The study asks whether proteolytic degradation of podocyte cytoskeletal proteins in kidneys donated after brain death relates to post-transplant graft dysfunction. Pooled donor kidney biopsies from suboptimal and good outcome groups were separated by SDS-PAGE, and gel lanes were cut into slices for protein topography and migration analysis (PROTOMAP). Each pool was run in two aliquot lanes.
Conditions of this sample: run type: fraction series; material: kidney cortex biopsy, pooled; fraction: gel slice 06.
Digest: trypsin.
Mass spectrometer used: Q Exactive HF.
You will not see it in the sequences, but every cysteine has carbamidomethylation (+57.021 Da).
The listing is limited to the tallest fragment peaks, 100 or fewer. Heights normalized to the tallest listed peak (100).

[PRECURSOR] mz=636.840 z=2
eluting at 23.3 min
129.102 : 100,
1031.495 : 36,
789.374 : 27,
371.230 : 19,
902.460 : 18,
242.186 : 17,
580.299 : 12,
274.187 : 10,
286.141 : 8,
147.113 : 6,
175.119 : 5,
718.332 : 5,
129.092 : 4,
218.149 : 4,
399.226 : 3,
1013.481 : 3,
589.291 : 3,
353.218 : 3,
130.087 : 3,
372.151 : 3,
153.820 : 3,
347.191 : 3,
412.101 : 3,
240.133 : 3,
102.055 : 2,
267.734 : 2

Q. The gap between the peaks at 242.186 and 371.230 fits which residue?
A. The distance between the peaks is 129.044, which fits the residue mass of glutamate (E), 129.043.

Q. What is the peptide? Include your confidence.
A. LKEIAENQEAK
P(correct): 90%
Competing matches: none

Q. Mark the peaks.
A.
129.102,y(1)-H2O
1031.495,y(9)
789.374,y(7)
371.230,b(3)
902.460,y(8)
242.186,b(2)
580.299,y(10)^2+
286.141,y(5)-H2O^2+
147.113,y(1)
718.332,y(6)
218.149,y(2)
1013.481,y(9)-H2O
589.291,y(5)
353.218,b(3)-H2O
130.087,y(1)-NH3
372.151,ENQ internal
347.191,y(3)
102.055,immonium E

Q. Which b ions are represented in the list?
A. b2 and b3.

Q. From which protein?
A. Apoptosis-stimulating of p53 protein 2 (TP53BP2, Q13625), residues 179 to 189.